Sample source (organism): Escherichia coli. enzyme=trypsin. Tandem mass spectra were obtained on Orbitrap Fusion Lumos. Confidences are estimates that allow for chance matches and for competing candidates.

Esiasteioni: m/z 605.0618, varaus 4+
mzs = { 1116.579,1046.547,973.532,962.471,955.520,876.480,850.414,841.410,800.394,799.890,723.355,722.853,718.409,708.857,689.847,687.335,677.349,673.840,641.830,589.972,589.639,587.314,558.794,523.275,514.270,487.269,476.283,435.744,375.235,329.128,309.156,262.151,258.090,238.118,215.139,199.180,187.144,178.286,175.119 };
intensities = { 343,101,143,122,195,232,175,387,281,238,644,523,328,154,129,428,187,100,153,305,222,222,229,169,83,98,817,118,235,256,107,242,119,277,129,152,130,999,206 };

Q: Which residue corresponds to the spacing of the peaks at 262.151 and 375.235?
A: They sit 113.084 apart, and that matches leucine or isoleucine (L/I) (residue mass 113.084).

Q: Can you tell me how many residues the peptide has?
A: The peptide has 22 residues.

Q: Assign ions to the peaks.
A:
175.119 y1 +R
262.151 y2 +S
375.235 y3 +L
476.283 y4 +T
718.409 y6 +LE
876.480 y8 +GT
973.532 y9 +P
487.269 y9++
523.275 b9++
1116.579 b10 +A
558.794 b10++
687.335 b12++ +PC[Carbamidomethyl]
722.853 b13++ +A
799.890 b15++ +PG
850.414 b16++ +T
587.314 y5-H2O
955.520 y9-H2O
514.270 b9-H2O++
841.410 b16-H2O++
962.471 b18-H2O++
199.180 a2
187.144 int LT-CO
215.139 int LT
258.090 int PC[Carbamidomethyl]
329.128 int APC[Carbamidomethyl]
723.355 b13++ isotope
800.394 b15++ isotope

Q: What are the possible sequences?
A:
1. LLNHSELTHAPC[Carbamidomethyl]APGTLETLSR | high

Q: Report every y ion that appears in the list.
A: y1, y2, y3, y4, y6, y8 and y9.